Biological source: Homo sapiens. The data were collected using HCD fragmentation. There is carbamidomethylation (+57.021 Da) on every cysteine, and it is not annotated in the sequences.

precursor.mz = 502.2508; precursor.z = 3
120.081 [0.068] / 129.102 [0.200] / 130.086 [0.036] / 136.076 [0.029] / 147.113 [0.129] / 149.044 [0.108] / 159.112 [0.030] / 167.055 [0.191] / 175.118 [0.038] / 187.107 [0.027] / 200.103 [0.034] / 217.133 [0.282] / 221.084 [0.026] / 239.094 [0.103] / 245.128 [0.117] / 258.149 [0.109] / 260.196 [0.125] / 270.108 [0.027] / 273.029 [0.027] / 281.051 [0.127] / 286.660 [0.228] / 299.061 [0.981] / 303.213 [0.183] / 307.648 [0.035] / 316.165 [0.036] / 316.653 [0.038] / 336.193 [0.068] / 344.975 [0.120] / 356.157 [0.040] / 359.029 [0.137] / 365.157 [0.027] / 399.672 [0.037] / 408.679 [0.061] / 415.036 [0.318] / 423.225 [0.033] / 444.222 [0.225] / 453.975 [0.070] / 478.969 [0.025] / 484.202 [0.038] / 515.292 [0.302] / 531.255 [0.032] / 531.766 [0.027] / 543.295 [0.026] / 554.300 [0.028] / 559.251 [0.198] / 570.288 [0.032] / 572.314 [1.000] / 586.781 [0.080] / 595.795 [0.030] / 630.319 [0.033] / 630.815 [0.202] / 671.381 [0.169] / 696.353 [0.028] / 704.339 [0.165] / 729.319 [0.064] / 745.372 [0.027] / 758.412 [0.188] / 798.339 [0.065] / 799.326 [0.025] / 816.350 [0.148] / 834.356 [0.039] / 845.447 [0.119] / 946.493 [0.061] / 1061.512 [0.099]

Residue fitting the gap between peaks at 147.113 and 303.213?
Difference 156.100, in line with arginine (R) (residue mass 156.101).

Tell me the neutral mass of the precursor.
1503.731 Da, where the mass equals 3 times (m/z − 1.00728).

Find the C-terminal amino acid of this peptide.
The residue is lysine (K).

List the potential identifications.
PFAQDTSSVGPDRK (99%)

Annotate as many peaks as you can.
imm F 120.081, y1-H2O+ 129.102, y1-NH3+ 130.086, y1+ 147.113, int(SV-CO) 159.112, int(SV) 187.107, int(AQ) 200.103, a2+ 217.133, b2+ 245.128, y4++ 258.149, int(GPD) 270.108, y5++ 286.660, y2+ 303.213, b3+ 316.165, y6++ 336.193, y8++ 423.225, b4+ 444.222, y4+ 515.292, y10++ 531.255, y5-H2O+ 554.300, b5+ 559.251, y5+ 572.314, y11-NH3++ 586.781, y12++ 630.815, y6+ 671.381, y13++ 704.339, b7-H2O+ 729.319, y7+ 758.412, b8-H2O+ 816.350, b8+ 834.356, y8+ 845.447, y9+ 946.493, y10+ 1061.512

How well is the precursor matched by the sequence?
That is an error of -0.8 ppm, since the calculated m/z is 502.2512.